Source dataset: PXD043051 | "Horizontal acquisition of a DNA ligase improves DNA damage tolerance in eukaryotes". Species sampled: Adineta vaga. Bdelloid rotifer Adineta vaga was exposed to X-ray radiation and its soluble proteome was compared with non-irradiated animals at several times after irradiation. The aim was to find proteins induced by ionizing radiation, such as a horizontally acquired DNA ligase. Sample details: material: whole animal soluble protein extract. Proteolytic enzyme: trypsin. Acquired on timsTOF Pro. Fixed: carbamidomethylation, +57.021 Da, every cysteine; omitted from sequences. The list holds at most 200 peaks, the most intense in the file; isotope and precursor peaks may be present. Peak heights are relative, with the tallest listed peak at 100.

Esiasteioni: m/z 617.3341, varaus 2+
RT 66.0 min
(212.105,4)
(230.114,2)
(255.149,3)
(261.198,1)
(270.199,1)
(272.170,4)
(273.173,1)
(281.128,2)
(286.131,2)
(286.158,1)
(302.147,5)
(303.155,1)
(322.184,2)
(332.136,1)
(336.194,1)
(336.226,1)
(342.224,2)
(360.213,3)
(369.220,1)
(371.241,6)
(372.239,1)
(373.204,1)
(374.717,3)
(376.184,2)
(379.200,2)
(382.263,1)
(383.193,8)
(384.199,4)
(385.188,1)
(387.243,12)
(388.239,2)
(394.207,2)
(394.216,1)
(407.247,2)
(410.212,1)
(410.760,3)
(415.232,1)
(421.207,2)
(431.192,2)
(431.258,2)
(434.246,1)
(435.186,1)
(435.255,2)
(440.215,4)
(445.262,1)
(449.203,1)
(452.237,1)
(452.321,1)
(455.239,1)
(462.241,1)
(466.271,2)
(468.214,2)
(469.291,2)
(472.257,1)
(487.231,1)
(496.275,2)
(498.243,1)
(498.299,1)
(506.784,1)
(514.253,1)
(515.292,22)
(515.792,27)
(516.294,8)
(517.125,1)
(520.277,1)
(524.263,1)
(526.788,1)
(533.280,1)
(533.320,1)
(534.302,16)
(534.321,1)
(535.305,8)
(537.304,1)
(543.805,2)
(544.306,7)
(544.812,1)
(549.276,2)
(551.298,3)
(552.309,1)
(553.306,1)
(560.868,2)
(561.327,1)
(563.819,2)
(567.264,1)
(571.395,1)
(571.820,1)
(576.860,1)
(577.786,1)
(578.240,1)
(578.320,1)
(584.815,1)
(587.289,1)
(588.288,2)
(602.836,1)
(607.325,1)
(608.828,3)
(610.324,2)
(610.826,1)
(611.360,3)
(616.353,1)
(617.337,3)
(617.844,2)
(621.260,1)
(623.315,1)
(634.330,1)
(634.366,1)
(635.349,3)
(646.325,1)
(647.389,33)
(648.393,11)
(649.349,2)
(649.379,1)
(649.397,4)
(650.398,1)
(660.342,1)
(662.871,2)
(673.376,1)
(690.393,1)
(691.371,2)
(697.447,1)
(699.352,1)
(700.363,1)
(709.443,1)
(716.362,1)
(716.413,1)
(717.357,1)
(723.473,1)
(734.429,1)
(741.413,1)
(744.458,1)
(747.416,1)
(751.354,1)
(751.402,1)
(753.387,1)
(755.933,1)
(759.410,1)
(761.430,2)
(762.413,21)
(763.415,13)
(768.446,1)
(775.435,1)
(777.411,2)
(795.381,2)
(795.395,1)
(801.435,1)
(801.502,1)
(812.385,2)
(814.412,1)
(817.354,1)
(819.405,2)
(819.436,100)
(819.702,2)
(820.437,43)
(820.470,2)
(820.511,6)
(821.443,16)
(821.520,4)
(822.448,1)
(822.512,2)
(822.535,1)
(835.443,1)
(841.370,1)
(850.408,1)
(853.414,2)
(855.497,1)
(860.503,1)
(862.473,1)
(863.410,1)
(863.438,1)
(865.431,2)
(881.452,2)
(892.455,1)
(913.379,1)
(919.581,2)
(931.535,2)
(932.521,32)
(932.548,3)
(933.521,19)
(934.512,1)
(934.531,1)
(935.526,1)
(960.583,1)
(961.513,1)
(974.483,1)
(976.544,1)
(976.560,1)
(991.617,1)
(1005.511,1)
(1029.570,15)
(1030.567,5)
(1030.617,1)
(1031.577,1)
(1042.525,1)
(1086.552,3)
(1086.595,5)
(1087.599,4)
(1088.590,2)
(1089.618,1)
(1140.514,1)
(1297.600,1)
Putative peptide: FGPIGDIYVPR
Certainty: very strong
Mods: none
Molecular formula: C59H88N14O15
Precursor mass error: -1.4 ppm
Explained intensity: 64%
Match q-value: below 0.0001
Observed mass: 1232.654 Da
Interpreted peaks: y2 272.170, y3 371.241, y4 534.302, y5 647.389, y6 762.413, y7 819.436, y8 932.521, y9 1029.570, y9^2 515.292, y10 1086.595, y10^2 543.805, b3 302.147, b4 415.232, b5 472.257, b6 587.289, b8 863.438, y2-NH3 255.149, y4-H2O 516.294, y6-NH3^2 373.204, y7-H2O 801.435, y9-NH3^2 506.784, p-NH3^2 608.828, p^2 617.337, int(PIGD) 383.193, int(GDIY) 449.203, int(PIGDI) 496.275, y2 13C 273.173, int(PIGD) 13C 384.199, y9^2 13C 515.792, y4 13C 535.305, p^2 13C 617.844, y5 13C 648.393, y5 13C2 649.397, y5 13C3 650.398, y6 13C 763.415, y7 13C 820.437, y7 13C2 821.443, y7 13C3 822.448, y8 13C 933.521, y8 13C2 934.531, y9 13C 1030.567, y9 13C2 1031.577, y10 13C 1087.599